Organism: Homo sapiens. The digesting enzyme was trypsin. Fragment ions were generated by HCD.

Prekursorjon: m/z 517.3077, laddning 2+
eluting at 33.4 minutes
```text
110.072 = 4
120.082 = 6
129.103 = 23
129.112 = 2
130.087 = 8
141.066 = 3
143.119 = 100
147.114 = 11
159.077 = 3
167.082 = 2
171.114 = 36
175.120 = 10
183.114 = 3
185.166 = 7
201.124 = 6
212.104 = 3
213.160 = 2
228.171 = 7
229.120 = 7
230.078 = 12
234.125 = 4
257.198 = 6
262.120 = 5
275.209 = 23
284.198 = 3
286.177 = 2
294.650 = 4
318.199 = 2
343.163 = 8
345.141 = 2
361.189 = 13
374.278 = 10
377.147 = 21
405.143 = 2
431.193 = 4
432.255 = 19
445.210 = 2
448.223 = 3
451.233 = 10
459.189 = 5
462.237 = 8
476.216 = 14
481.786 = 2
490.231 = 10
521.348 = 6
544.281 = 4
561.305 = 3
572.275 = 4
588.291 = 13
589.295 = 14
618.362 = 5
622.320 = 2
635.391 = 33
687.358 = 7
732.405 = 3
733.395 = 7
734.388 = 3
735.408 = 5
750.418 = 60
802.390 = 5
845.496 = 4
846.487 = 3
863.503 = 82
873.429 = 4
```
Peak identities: 147.11 = y1 +K, 275.21 = y2 +K, 374.28 = y3 +V, 521.35 = y4 +F, 635.39 = y5 +N, 318.20 = y5^2, 750.42 = y6 +D, 863.50 = y7 +I, 432.26 = y7^2, 481.79 = y8^2 +V, 171.11 = b2 +AV, 284.20 = b3 +I, 129.10 = y1-18, 130.09 = y1-17, 257.20 = y2-18, 618.36 = y5-17, 732.41 = y6-18, 733.40 = y6-17, 845.50 = y7-18, 143.12 = a2, 185.17 = int(VI-28), 201.12 = int(ID-28), 213.16 = int(VI), 228.17 = int(VK), 229.12 = int(ID), 230.08 = int(DN), 234.13 = int(NF-28), 262.12 = int(NF), 343.16 = int(IDN), 361.19 = int(NFV), 377.15 = int(DNF), 476.22 = int(DNFV), 490.23 = int(IDNF), 120.08 = imm F
Best hit: AVIDNFVKK 99%
Molecular formula: C48H80N12O13 | Calculated monoisotopic mass: 1032.5968 Da | Cleavages seen: 8 of 8 | From protein: Probable ATP-dependent RNA helicase DDX43 (DDX43, Q9NXZ2) | Residues: 126-134 | Taxon: Homo sapiens | Precursor neutral mass: 1032.601 Da | Order not shown by the fragments: none